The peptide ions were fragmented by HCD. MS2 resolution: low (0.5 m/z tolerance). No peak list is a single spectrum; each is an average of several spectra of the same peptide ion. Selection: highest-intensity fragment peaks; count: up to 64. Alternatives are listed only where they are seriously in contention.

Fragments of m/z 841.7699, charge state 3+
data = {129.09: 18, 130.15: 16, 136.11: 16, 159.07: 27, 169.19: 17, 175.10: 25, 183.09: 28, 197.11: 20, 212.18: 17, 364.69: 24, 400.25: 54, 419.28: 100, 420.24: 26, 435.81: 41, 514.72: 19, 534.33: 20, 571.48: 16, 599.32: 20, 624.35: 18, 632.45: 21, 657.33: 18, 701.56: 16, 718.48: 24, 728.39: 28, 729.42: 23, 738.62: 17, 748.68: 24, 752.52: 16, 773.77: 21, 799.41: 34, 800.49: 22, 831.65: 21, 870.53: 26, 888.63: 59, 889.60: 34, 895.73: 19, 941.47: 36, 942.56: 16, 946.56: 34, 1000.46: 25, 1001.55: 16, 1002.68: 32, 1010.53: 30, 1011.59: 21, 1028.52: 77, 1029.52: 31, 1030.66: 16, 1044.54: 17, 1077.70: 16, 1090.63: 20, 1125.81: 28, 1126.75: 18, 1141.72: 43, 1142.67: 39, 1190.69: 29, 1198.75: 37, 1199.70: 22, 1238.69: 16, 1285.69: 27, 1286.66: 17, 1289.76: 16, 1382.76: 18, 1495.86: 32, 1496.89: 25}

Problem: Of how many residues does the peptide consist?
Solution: Length: 27 residues.

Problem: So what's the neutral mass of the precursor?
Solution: Computed: 2522.288 Da. Method: (m/z − 1.00728) × 3.

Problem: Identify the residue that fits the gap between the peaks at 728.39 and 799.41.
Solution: The distance between the peaks is 71.02, which fits the residue mass of alanine (A), 71.04.

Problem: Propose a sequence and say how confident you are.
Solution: {"RGGDEAAAAAASPLSGPGVGLLADPFR": 0.99}

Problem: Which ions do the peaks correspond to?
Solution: 129.09: a_1, 136.11: b_3++, 175.10: y_1, 197.11: b_2-NH3, 364.69: b_8++, 400.25: b_9++, 419.28: y_3, 420.24: y_3 iso1, 435.81: b_10++, 514.72: b_12++, 534.33: y_4, 571.48: y_11++, 657.33: b_7, 718.48: y_6, 728.39: b_8, 748.68: y_15++, 799.41: b_9, 800.49: b_9 iso1, 831.65: y_7, 870.53: b_10 or y_8-H2O, 888.63: y_8, 889.60: y_8 iso1, 941.47: b_11, 942.56: b_11 iso1, 1010.53: b_12-H2O, 1011.59: b_12-H2O iso1, 1028.52: b_12, 1029.52: b_12 iso1, 1044.54: y_10, 1141.72: y_11, 1142.67: y_11 iso1, 1198.75: y_12, 1199.70: y_12 iso1, 1238.69: b_14, 1285.69: y_13, 1286.66: y_13 iso1, 1382.76: b_16, 1495.86: y_15, 1496.89: y_15 iso1

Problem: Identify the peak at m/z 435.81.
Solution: It is b_10++ at m/z 435.81: the first 10 residues (RGGDEAAAAA), charge 2+.